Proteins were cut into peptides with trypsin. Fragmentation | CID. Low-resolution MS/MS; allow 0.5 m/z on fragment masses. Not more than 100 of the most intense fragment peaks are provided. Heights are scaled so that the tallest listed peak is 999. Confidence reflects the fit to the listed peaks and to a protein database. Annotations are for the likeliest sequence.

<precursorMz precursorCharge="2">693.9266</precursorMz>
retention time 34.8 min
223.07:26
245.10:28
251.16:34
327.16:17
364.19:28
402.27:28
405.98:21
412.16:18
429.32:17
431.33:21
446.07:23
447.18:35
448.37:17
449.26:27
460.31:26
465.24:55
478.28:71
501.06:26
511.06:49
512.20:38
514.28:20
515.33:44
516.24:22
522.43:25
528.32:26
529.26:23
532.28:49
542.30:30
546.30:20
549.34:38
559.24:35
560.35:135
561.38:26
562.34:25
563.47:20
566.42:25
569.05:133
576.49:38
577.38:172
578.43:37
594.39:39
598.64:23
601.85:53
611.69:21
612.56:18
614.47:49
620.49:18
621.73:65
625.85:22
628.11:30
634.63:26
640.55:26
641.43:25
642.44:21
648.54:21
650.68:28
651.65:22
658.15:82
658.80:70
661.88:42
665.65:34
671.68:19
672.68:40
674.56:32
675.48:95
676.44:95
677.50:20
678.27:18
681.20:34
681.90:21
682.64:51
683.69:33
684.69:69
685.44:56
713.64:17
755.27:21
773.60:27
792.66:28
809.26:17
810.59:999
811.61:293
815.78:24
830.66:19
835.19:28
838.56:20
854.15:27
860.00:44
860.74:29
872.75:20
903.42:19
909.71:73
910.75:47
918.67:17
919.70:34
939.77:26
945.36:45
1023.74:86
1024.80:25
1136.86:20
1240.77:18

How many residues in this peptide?
The peptide has 12 residues.

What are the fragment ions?
mz,ion
223.07,a2+
251.16,b2+
364.19,b3+
402.27,y3+
460.31,b4-H2O+
478.28,b4+
515.33,y4+
549.34,a5+
559.24,b5-H2O+
560.35,b5-NH3+
561.38,b5-NH3+ M+1
569.05,y10++
577.38,b5+
578.43,b5+ M+1
614.47,y5+
773.60,b7+
810.59,y7+
811.61,y7+ M+1
909.71,y8+
910.75,y8+ M+1
1023.74,y9+
1024.80,y9+ M+1
1240.77,b11+

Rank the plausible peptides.
#1 SYLNVPVVIVRK - confident, 99%

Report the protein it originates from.
Purine biosynthesis transcriptional repressor PurR (purR, P37551), residues 150 to 161.

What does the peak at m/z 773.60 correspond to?
The annotation at m/z 773.60 is b7+, which stands for the first 7 residues (SYLNVPV), charge 1+.

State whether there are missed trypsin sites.
The enzyme failed to cut after R11, giving a count of 1.